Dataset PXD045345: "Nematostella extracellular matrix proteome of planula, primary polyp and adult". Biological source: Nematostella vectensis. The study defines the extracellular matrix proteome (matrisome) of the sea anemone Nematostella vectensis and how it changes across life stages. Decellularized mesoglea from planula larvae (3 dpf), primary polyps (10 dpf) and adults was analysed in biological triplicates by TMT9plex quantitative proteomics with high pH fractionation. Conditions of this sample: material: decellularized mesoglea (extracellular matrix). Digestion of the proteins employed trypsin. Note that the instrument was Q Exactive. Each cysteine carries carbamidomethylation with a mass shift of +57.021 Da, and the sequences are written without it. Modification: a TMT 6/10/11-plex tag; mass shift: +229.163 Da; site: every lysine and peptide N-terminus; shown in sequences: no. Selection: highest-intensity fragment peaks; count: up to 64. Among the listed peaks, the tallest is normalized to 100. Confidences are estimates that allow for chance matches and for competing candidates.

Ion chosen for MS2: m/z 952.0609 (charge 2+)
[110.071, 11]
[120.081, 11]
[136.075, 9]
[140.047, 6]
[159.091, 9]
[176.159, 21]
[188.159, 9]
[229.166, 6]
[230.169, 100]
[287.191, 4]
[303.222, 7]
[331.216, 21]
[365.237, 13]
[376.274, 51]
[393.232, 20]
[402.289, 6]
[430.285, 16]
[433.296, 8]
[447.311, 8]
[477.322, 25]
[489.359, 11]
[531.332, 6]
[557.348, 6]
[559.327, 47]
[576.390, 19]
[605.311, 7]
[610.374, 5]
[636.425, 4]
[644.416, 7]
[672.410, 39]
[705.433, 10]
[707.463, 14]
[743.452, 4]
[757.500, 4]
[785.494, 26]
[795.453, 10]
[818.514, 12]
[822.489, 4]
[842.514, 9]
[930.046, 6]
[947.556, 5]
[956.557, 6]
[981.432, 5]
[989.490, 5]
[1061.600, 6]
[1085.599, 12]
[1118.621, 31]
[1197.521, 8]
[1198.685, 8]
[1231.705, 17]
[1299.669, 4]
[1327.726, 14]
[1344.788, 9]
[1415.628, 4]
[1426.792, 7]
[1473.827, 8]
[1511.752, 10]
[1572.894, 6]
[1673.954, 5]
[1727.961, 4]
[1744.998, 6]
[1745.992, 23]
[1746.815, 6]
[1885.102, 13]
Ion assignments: 376.274 (y1 +K), 477.322 (y2 +T), 576.390 (y3 +V), 705.433 (y4 +E), 818.514 (y5 +L), 947.556 (y6 +E), 1061.600 (y7 +N), 1118.621 (y8 +G), 1231.705 (y9 +L), 1344.788 (y10 +L), 1473.827 (y11 +E), 1572.894 (y12 +V), 331.216 (b1 +T), 430.285 (b2 +V), 559.327 (b3 +E), 672.410 (b4 +L), 785.494 (b5 +L), 842.514 (b6 +G), 956.557 (b7 +N), 1085.599 (b8 +E), 1198.685 (b9 +L), 1327.726 (b10 +E), 1426.792 (b11 +V), 303.222 (a1), 402.289 (a2), 531.332 (a3), 644.416 (a4), 757.500 (a5), 230.169 (whole tag)
Possible sequences:
1. TVELLGNELEVTK, 99%
Molecular formula: C79[13C]8H149N17[15N]2O27
Theoretical neutral mass: 1902.1079 Da
Mass error: -0.4 ppm
Bond coverage: 12 of 12
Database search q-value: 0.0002
Neutral mass: 1902.107 Da
Stretches of unproven order: none